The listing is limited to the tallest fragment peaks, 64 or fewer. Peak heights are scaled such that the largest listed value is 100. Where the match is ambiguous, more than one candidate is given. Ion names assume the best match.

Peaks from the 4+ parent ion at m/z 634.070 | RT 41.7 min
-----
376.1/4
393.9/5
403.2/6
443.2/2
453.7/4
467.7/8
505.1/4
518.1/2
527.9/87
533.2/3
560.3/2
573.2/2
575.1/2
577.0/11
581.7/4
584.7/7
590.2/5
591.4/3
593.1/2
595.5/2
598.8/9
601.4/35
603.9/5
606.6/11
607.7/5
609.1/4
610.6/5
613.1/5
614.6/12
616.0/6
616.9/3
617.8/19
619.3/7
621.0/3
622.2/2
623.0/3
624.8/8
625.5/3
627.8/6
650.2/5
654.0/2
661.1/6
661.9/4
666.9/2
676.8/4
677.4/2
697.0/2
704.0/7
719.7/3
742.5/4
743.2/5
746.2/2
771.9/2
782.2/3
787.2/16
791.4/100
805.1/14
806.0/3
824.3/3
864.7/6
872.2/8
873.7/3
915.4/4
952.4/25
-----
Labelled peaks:
y1 +K[TMT6plex] 376.1
y2 +E 505.1
y9^2 661.1
y11^2 +PY 791.4
y11^3 527.9
y12^2 +F 864.7
y12^3 577.0
b2 +[TMT6plex]-QC[Carbamidomethyl] 518.1
b3 +G 575.1
b4 +E 704.0
b5 +T 805.1
b6 +F 952.4
b8^2 +PY 606.6
b5-H2O 787.2
b5 M+1 806.0
Ranking:
1. [TMT6plex]-QC[Carbamidomethyl]GETFPYDSHLQVHEK[TMT6plex] (confidence 0.99)
Modified residues: a TMT 6/10/11-plex tag on the N-terminus, carbamidomethylation on C2 and a TMT 6/10/11-plex tag on K17
Monoisotopic mass: 2532.2473 Da
Intensity explained: 54%
Protein: MKIAA3006 protein (Zfp871, Q80T67)
Protein positions: 563-579

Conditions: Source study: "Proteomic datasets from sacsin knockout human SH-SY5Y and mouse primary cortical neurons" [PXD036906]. The sample was sourced from Mus musculus. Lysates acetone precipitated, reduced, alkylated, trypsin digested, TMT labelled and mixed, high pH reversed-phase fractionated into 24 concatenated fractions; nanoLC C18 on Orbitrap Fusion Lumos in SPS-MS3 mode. The protease used was trypsin. These are CID spectra. MS2 resolution: low (0.5 m/z tolerance).